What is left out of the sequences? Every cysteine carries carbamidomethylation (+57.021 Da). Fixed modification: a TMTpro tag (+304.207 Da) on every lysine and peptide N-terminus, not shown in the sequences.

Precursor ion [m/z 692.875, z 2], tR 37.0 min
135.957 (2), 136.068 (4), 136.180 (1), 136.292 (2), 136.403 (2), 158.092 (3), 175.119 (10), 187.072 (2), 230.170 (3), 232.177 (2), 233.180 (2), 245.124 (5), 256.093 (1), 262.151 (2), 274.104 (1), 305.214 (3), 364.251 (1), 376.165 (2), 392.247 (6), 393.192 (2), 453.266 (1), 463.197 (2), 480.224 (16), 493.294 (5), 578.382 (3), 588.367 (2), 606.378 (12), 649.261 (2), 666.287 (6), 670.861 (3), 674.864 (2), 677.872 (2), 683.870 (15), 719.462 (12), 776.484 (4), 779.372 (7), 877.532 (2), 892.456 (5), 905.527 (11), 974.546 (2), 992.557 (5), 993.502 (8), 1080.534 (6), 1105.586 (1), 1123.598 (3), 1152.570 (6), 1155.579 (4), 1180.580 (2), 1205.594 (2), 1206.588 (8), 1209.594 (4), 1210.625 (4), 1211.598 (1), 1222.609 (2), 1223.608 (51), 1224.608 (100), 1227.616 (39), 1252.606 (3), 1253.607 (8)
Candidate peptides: {"STIIGESMSR": 0.99}
PTMs: only the fixed ones; Formula: C51[13C]7H102N14[15N]2O20S; Matched intensity: 38%; Bonds covered: 9 of 9; Precursor neutral mass: 1383.735 Da; Order not fixed by the main ion series: none
Peak labels:
- 158.092: y1-NH3
- 175.119: y1
- 245.124: y2-NH3
- 256.093: internal GES-H2O
- 262.151: y2
- 274.104: internal GES
- 305.214: whole tag
- 364.251: a1
- 376.165: y3-NH3
- 392.247: b1
- 393.192: y3
- 463.197: y4-NH3
- 480.224: y4
- 493.294: b2
- 578.382: a3
- 588.367: b3-H2O
- 606.378: b3
- 649.261: y6-NH3
- 666.287: y6
- 683.870: precursor-H2O++
- 719.462: b4
- 776.484: b5
- 779.372: y7
- 877.532: a6
- 892.456: y8
- 905.527: b6
- 974.546: b7-H2O
- 992.557: b7
- 993.502: y9
- 1105.586: b8-H2O
- 1123.598: b8
- 1210.625: b9

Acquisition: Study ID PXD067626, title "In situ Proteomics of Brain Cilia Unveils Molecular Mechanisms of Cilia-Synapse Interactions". The analysed material came from Mus musculus. Sample conditions: extract: streptavidin-enriched biotinylated proteins; fraction: fraction 5. Protease: trypsin. Fragmentation: HCD.